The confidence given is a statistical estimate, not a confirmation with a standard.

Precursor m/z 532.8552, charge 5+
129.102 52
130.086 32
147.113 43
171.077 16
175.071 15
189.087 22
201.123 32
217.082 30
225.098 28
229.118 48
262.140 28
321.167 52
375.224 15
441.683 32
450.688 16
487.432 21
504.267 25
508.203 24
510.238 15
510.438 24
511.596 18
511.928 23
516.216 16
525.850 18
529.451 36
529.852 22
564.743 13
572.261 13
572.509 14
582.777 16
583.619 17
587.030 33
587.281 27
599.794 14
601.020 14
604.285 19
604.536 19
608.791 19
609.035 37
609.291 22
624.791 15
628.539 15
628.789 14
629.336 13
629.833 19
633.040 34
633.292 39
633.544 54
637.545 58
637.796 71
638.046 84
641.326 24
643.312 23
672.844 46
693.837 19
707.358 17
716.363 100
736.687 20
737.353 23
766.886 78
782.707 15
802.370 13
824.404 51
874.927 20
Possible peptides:
* IDSHSKDETDTSSTGRSSKHELDK [99%]
PTMs: none; Calculated monoisotopic mass: 2659.2321 Da; Precursor error: +2.8 ppm; Matched intensity: 47%; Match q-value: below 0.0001; Source protein: E3 ubiquitin-protein ligase (LOC113507692, A0A7E5WZW1); Species: Trichoplusia ni; Precursor neutral mass: 2659.240 Da; Stretches of unproven order: S3-H4, S5-E8, T14-K19
Ion assignments: {"y1-H2O": 129.102, "y1-NH3": 130.086, "y1": 147.113, "a2": 201.123, "b2": 229.118, "y2": 262.140, "y5 2+": 321.167, "y3": 375.224, "y4": 504.267, "y23 5+": 510.238, "y23 5+ iso1": 510.438, "y14 3+": 511.596, "y14 3+ iso1": 511.928, "parent-NH3 5+": 529.451, "b10 2+": 564.743, "y16 3+": 583.619, "y11 2+": 629.336, "y11 2+ iso1": 629.833, "y5": 641.326, "y12 2+": 672.844, "y13-H2O 2+": 707.358, "y13 2+": 716.363, "y20 3+": 736.687, "y14 2+": 766.886, "y15 2+": 824.404, "y16 2+": 874.927}

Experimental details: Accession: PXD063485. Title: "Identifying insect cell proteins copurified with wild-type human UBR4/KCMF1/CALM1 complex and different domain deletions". Taxonomy: Trichoplusia ni. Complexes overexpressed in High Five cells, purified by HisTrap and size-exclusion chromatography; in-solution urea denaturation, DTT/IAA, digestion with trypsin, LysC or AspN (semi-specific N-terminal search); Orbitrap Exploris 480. The sample: strain: High Five cells; material: purified recombinant human UBR4/KCMF1/CALM1 complex with copurified insect proteins; extract: HisTrap affinity and size-exclusion purification. Digestion: trypsin. Acquisition: HCD on Orbitrap Exploris 480.